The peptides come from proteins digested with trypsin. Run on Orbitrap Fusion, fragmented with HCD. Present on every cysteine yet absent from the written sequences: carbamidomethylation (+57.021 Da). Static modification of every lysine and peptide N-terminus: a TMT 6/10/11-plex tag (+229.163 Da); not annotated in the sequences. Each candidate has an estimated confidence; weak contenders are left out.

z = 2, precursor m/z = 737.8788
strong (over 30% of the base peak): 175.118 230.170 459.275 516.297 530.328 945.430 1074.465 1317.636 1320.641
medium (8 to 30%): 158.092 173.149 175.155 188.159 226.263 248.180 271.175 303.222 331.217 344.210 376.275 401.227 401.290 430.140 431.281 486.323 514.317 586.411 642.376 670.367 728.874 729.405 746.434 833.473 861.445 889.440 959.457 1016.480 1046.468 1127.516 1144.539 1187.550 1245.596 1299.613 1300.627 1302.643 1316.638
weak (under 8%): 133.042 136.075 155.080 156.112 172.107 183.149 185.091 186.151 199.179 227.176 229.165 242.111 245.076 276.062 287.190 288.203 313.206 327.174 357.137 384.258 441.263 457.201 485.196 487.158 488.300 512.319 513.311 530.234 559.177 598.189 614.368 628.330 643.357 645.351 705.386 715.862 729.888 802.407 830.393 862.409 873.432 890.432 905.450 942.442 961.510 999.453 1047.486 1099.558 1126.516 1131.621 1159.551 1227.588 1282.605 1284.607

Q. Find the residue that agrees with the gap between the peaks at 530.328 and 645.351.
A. Gap: 115.023 | Match: aspartate (D) | Residue mass: 115.027

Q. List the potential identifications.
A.
  TQGPGCDELLR (very strong)

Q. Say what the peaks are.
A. 133.04 = imm(C(cam)), 155.08 = int. GP, 158.09 = y1-NH3, 175.12 = y1, 199.18 = int. LL-CO, 227.18 = int. LL, 230.17 = cleaved tag, 245.08 = int. DE, 271.18 = y2-NH3, 276.06 = int. CD, 288.20 = y2, 303.22 = a1, 331.22 = b1, 384.26 = y3-NH3, 401.29 = y3, 430.14 = int. PGCD, 431.28 = a2, 441.26 = b2-H2O, 459.28 = b2, 488.30 = a3, 512.32 = y4-H2O, 516.30 = b3, 530.33 = y4, 559.18 = int. PGCDE, 628.33 = y5-NH3, 642.38 = a5, 645.35 = y5, 670.37 = b5, 728.87 = parent-H2O²⁺, 802.41 = a6, 830.39 = b6, 862.41 = y7, 942.44 = y8-NH3, 945.43 = b7, 959.46 = y8, 999.45 = y9-NH3, 1016.48 = y9, 1046.47 = a8, 1074.47 = b8, 1126.52 = y10-H2O, 1127.52 = y10-NH3, 1144.54 = y10, 1159.55 = a9, 1187.55 = b9, 1300.63 = b10

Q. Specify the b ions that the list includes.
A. b1, b2, b3, b5, b6, b7, b8, b9 and b10.

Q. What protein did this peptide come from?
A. Zinc finger FYVE domain-containing protein 26 (ZFYVE26, Q68DK2), residues 393 to 403.

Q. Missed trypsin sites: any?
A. Missed cleavages: none.